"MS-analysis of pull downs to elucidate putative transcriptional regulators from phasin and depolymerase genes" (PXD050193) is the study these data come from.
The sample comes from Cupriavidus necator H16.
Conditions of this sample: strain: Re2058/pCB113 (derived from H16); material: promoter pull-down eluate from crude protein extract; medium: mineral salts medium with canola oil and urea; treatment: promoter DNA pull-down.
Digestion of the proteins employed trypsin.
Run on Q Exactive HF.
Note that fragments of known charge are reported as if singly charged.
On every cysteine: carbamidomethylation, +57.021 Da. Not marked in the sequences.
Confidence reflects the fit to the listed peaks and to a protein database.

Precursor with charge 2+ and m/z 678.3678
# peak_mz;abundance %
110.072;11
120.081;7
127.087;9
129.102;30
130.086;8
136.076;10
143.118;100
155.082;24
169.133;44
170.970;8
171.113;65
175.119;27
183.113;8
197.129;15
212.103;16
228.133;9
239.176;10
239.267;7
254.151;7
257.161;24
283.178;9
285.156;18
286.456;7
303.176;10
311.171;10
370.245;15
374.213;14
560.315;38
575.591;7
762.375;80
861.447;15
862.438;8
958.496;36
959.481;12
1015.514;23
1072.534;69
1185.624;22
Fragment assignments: {"127.087": "int GP-CO", "143.118": "a2", "155.082": "int GP", "169.133": "int PV-CO", "171.113": "b2", "175.119": "y1", "197.129": "int PV", "212.103": "int GGP", "228.133": "int LGG", "254.151": "int GPV", "303.176": "y2", "311.171": "int GGPV", "374.213": "y3", "560.315": "y5", "762.375": "y7", "861.447": "y8", "958.496": "y9", "1015.514": "y10", "1072.534": "y11", "1185.624": "y12"}
ID: GILGGPVSDSVAQR - 0.99
Elemental formula: C57H98N18O20 | Calculated monoisotopic mass: 1354.7205 Da | Error: +0.4 ppm | Explained intensity: 76% | Backbone bonds with an ion: 10 of 13 | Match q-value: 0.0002